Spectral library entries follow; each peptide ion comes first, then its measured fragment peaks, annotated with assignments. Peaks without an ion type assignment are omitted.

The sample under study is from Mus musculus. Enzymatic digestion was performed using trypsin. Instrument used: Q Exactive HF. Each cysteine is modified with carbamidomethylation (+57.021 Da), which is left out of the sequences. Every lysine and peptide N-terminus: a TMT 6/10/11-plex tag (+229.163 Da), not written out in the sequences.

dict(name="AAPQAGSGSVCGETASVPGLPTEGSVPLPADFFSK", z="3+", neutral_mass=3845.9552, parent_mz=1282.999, peak_list=[(133.043,12,"imm(C(cam))"),(155.082,43,"internal-PG"),(169.097,9,"internal-AP"),(171.113,11,"internal-GL"),(181.097,16,"internal-PT-H2O"),(183.149,13,"internal-LP-CO"),(199.108,18,"internal-PT"),(211.144,10,"internal-LP"),(218.060,14,"internal-CG"),(226.119,10,"internal-PQ"),(230.170,60,"cleaved tag"),(268.166,23,"internal-PGL"),(273.213,10,"a1"),(284.124,29,"internal-PAD"),(288.119,10,"internal-GET"),(301.207,34,"b1"),(310.140,22,"internal-PTE-H2O"),(328.150,19,"internal-PTE"),(344.250,16,"a2"),(347.102,31,"internal-CGE"),(372.245,84,"b2"),(376.276,38,"y1"),(385.172,23,"internal-PTEG"),(431.192,9,"internal-PADF"),(448.150,10,"internal-CGET"),(463.308,56,"y2"),(472.204,12,"internal-PTEGS"),(520.785,11,"y7++"),(569.362,10,"a4"),(595.311,9,"internal-PGLPTE"),(597.357,53,"b4"),(610.377,40,"y3"),(640.398,13,"a5"),(668.394,50,"b5"),(725.416,28,"b6"),(757.446,70,"y4"),(812.448,28,"b7"),(869.469,18,"b8"),(872.472,24,"y5"),(928.506,9,"a9"),(938.491,22,"b9-H2O"),(956.502,45,"b9"),(1027.574,13,"a10"),(1037.560,16,"b10-H2O"),(1040.563,100,"y7"),(1055.570,49,"b10"),(1215.600,17,"b11"),(1250.700,93,"y9"),(1401.662,11,"b13")])
Confidence: 99%

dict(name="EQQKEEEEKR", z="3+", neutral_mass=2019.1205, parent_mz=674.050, peak_list=[(112.088,11,"imm(R-NH3)"),(158.093,7,"y1-NH3"),(175.119,49,"y1"),(230.171,100,"cleaved tag"),(266.693,17,"y2++"),(331.217,23,"y3++"),(359.213,24,"b1"),(395.735,9,"y4++"),(460.256,9,"y5++"),(487.272,14,"b2"),(532.378,25,"y2"),(551.320,6,"b5++"),(615.331,9,"b3"),(615.842,7,"b6++"),(661.420,8,"y3"),(668.375,30,"p-NH3+++"),(680.363,8,"b7++"),(744.886,10,"b8++"),(790.466,10,"y4"),(831.466,6,"y9++"),(901.492,7,"y5-H2O"),(902.488,15,"y5-NH3"),(919.507,10,"y5"),(1048.554,6,"y6"),(1101.633,7,"b5")])
Confidence: 99%

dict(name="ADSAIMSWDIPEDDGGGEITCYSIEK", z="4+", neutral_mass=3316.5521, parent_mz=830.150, peak_list=[(102.056,7,"imm(E)"),(104.053,16,"imm(M)"),(133.043,10,"imm(C(cam))"),(136.076,27,"imm(Y)"),(159.092,43,"imm(W)"),(199.108,13,"internal-PE-CO"),(227.103,16,"internal-PE"),(230.171,66,"cleaved tag"),(246.123,9,"internal-SW-CO"),(262.086,7,"internal-TC"),(274.119,12,"internal-SW"),(302.114,11,"internal-WD"),(342.130,20,"internal-PED"),(376.276,93,"y1"),(389.146,16,"internal-SWD"),(416.235,21,"b2"),(457.157,19,"internal-PEDD"),(487.308,8,"y2-H2O"),(503.267,15,"b3"),(505.319,77,"y2"),(546.309,13,"a4"),(574.304,75,"b4"),(618.404,27,"y3"),(659.394,15,"a5"),(687.388,100,"b5"),(705.436,45,"y4"),(818.428,45,"b6"),(868.500,21,"y5"),(887.452,22,"b7-H2O"),(905.461,24,"b7"),(1028.531,12,"y6"),(1129.577,12,"y7"),(1206.569,46,"b9")])
Confidence: 99%

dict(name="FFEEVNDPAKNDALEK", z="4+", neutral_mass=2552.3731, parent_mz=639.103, peak_list=[(102.055,20,"imm(E)"),(120.081,11,"imm(F)"),(141.102,7,"internal-PA-CO"),(169.097,5,"internal-PA"),(202.083,4,"internal-ND-CO"),(214.119,5,"internal-VN"),(230.077,12,"internal-ND"),(230.170,100,"cleaved tag"),(301.115,4,"internal-NDA"),(349.244,13,"a1"),(376.276,52,"y1"),(377.239,38,"b1"),(487.308,7,"y2-H2O"),(496.313,10,"a2"),(505.319,59,"y2"),(524.308,39,"b2"),(526.355,9,"internal-PAK"),(587.335,10,"internal-KND"),(618.404,25,"y3"),(625.356,16,"a3"),(653.350,66,"b3"),(658.371,12,"internal-AKND"),(673.907,9,"y8++"),(689.440,19,"y4"),(713.924,5,"y9-NH3++"),(722.433,42,"y9++"),(754.398,26,"a4"),(755.425,26,"internal-PAKND"),(764.383,4,"b4-H2O"),(782.393,92,"b4"),(804.468,6,"y5"),(826.464,6,"internal-PAKNDA"),(853.468,4,"a5"),(881.461,13,"b5"),(918.511,6,"y6"),(995.505,5,"b6"),(1093.507,4,"b7-NH3"),(1110.533,9,"b7")])
Confidence: 99%